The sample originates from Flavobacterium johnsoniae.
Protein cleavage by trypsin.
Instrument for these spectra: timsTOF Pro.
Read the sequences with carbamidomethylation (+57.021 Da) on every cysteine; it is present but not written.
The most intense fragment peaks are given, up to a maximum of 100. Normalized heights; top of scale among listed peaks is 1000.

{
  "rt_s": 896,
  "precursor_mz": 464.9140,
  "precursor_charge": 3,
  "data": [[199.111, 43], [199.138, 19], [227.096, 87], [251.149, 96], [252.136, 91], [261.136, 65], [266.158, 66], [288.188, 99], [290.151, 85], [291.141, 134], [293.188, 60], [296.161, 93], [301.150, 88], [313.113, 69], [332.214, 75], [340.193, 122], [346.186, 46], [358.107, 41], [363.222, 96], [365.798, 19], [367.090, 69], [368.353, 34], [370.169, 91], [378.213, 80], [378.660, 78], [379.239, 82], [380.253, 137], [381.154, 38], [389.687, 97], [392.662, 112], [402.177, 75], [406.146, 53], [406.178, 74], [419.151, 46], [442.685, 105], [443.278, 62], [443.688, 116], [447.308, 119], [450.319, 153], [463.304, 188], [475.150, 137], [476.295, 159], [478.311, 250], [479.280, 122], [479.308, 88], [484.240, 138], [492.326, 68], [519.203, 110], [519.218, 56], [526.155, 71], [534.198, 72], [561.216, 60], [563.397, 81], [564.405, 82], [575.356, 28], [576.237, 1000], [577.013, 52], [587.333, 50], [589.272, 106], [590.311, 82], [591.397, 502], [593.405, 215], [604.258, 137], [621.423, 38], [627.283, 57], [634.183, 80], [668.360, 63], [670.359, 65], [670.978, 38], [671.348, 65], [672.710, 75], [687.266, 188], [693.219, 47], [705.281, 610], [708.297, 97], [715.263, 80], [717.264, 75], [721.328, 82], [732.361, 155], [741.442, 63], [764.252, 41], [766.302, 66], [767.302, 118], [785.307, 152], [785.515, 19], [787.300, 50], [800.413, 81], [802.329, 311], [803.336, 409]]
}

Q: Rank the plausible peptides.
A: KHIVLPEGNDDR
How sure: 99%

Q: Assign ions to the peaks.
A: b2 = 266.158, y2 = 290.151, b3 = 379.239, y7-H2O^2 = 392.662, a4 = 450.319, internal HIVL = 463.304, b4 = 478.311, y4 = 519.218, y5 = 576.237, b5 = 591.397, y6-H2O = 687.266, y6 = 705.281, y7-NH3 = 785.307, y7 = 802.329

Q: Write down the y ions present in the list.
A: y2, y4, y5, y6 and y7.

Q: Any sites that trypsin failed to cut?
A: Missed cleavage count: 1; located after K1.

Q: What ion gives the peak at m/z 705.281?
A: Peak m/z 705.281 -> y6: the last 6 residues (EGNDDR), charge 1+.

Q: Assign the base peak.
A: Ion y5 is the peak at m/z 576.237: the last 5 residues (GNDDR), charge 1+.